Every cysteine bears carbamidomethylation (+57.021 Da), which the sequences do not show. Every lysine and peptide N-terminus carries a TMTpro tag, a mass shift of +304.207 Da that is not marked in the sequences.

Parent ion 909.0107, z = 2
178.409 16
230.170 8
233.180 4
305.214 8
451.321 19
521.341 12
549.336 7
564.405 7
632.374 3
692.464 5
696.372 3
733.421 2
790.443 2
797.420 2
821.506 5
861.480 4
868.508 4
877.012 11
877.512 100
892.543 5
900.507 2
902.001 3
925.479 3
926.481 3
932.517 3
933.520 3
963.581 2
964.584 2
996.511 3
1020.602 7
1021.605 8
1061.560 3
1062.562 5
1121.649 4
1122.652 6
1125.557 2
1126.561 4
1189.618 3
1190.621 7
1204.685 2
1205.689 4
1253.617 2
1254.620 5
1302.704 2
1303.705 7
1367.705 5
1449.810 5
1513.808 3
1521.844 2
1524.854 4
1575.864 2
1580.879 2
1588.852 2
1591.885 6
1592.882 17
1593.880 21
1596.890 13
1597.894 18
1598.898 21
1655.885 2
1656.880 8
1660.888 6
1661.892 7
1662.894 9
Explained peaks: 305.214 whole tag | 451.321 y1 | 521.341 a2 | 549.336 b2 | 564.405 y2 | 632.374 b3-CH4SO | 692.464 y3 | 696.372 b3 | 733.421 b4-CH4SO | 790.443 b5-CH4SO | 797.420 b4 | 821.506 y4 | 861.480 b6-CH4SO | 877.012 precursor-CH4SO++ | 892.543 y5 | 925.479 b6 | 926.481 b6 isotope | 932.517 b7-CH4SO | 933.520 b7-CH4SO isotope | 963.581 y6 | 964.584 y6 isotope | 996.511 b7 | 1020.602 y7 | 1021.605 y7 isotope | 1061.560 b8-CH4SO | 1121.649 y8 | 1122.652 y8 isotope | 1125.557 b8 | 1189.618 b9-CH4SO | 1204.685 y9-CH4SO | 1253.617 b9 | 1302.704 b10-CH4SO
Peptide: PFM[Oxidation]TGAAEQIK
Est. probability: 0.99
Modifications: oxidation on M3; Elemental formula: C69[13C]14H135N15[15N]4O23S; Precursor mass error: +1.0 ppm; Share of listed intensity explained: 33%; Bonds covered: 9 of 10; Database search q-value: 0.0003; Stretches of unproven order: P1-F2

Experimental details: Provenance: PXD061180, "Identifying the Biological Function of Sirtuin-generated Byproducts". The sample originates from Homo sapiens. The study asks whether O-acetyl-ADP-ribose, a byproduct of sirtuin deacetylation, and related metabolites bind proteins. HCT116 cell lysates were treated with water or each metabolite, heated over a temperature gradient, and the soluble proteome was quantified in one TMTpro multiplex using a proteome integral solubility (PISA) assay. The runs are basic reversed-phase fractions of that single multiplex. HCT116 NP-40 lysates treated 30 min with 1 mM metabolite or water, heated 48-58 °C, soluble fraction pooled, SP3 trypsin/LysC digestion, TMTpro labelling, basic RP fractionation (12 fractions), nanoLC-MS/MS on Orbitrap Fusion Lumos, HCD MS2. Conditions of this sample: strain: HCT116; material: cell lysate; extract: soluble fraction after 48-58 °C heat gradient; multiplexed treatments: water control, O-acetyl-ADP-ribose, ADP-ribose, nicotinamide, NAD, AMP (1 mM each). Digestion of the proteins employed trypsin. For these measurements the instrument was Orbitrap Fusion Lumos and fragmentation was done by HCD.